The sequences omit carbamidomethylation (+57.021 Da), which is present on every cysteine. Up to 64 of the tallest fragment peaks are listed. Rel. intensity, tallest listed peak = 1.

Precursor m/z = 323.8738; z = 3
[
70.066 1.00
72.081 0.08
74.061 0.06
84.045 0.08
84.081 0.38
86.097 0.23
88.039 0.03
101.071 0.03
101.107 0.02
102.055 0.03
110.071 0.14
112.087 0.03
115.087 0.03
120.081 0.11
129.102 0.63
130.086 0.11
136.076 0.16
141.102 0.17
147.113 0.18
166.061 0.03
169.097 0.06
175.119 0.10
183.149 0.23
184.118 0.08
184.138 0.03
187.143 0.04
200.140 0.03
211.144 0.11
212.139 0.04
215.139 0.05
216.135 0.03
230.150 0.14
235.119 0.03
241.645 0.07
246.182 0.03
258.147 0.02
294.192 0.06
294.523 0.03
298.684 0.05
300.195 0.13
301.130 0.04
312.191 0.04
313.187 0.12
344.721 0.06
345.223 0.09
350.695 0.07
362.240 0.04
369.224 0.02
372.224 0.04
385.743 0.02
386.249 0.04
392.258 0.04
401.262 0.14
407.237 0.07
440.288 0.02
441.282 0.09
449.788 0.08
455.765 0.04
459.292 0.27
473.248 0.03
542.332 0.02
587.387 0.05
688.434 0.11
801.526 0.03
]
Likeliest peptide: APLTKPSKK
Conf.: high, 99%
Molecular formula: C44H80N12O12
Calculated mass: 968.6019 Da
Intensity explained: 72%
Precursor neutral mass: 968.600 Da
Identified fragments:
y1: 147.113
y1^2+: 74.061
y3: 362.240
y4: 459.292
y4^2+: 230.150
y5: 587.387
y6: 688.434
y6^2+: 344.721
y7: 801.526
y7^2+: 401.262
y8^2+: 449.788
y8^3+: 300.195
b2: 169.097
y1-H2O: 129.102
y1-NH3: 130.086
y4-H2O: 441.282
y7-H2O^2+: 392.258
a2: 141.102
int(PL-CO): 183.149
int(LT-CO): 187.143
int(PL): 211.144
int(LT): 215.139
int(SK): 216.135
int(PLT): 312.191
int(KPS): 313.187
int(PLTK): 440.288
immonium P: 70.066
immonium K-NH3: 84.081
immonium L/I: 86.097
immonium K: 101.107

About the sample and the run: The biological source of the sample is Homo sapiens. The sample: material: high-grade serous ovarian tumour tissue; clinical group: high-grade serous ovarian cancer. The proteins had been digested by trypsin. Precursors were fragmented using HCD.